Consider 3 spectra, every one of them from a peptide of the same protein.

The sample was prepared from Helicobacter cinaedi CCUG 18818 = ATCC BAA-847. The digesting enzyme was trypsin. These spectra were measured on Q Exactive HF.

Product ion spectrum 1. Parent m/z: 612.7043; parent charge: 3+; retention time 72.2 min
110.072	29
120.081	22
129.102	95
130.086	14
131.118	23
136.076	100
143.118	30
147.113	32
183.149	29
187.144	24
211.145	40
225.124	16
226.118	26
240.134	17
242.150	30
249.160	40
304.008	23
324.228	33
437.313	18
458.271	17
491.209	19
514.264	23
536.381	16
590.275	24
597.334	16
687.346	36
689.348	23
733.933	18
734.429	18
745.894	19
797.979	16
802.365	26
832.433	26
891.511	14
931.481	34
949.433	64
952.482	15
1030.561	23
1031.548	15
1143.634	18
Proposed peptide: LQKPLILVVNKVDNDK, 0.99
Annotation: {"129.102": "y1-H2O", "931.481": "y8", "324.228": "int PLI", "147.113": "y1", "242.150": "b2", "590.275": "y5", "1030.561": "y9", "491.209": "y4", "734.429": "y13 2+ isotope", "733.933": "y13 2+", "437.313": "int PLIL", "1143.634": "y10", "797.979": "y14 2+", "536.381": "int PLILV", "225.124": "b2-NH3", "130.086": "y1-NH3"}

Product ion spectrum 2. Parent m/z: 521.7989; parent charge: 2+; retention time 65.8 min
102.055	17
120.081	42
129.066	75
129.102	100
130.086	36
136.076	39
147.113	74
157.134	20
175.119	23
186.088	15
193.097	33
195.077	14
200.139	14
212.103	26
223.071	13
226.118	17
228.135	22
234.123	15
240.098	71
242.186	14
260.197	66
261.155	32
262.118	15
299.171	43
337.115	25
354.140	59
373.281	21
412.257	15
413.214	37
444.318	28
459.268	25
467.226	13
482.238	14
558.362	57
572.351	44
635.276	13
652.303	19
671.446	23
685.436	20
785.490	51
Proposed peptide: EQNLNAILK, 0.99
Annotation: {"129.102": "y1-H2O", "147.113": "y1", "240.098": "b2-H2O", "260.197": "y2", "354.140": "b3-H2O", "558.362": "y5", "785.490": "y7", "299.171": "int LNA", "413.214": "int NLNA", "130.086": "y1-NH3", "444.318": "y4", "671.446": "y6", "228.135": "int NL", "373.281": "y3", "652.303": "b6-H2O", "102.055": "a1", "412.257": "int LNAI", "186.088": "int NA", "242.186": "y2-H2O", "200.139": "int NL-CO", "467.226": "b4-H2O"}

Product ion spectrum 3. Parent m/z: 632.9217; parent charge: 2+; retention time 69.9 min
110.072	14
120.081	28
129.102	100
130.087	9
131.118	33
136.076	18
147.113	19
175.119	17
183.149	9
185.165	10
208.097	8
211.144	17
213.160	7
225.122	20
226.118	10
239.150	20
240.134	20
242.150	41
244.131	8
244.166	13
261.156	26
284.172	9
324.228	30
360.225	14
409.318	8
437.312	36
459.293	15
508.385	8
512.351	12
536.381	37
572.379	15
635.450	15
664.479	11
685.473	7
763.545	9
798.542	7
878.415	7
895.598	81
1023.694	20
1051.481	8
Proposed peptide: LQKPLILVVNK, 0.99
Annotation: {"129.102": "y1-H2O", "895.598": "y8", "242.150": "b2", "536.381": "int PLILV", "437.312": "int PLIL", "324.228": "int PLI", "261.156": "y2", "1023.694": "y9", "225.122": "b2-NH3", "147.113": "y1", "635.450": "int PLILVV", "572.379": "y5", "459.293": "y4", "360.225": "y3", "512.351": "y9 2+", "130.087": "y1-NH3", "244.131": "y2-NH3", "798.542": "y7"}

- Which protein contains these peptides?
  GTPase Der (engA, A0AAI8MN00).

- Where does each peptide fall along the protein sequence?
  LQKPLILVVNK (107-117), LQKPLILVVNKVDNDK (107-122), EQNLNAILK (165-173).

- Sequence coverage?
  The sequence coverage is 25 of 527 residues, equal to 5%.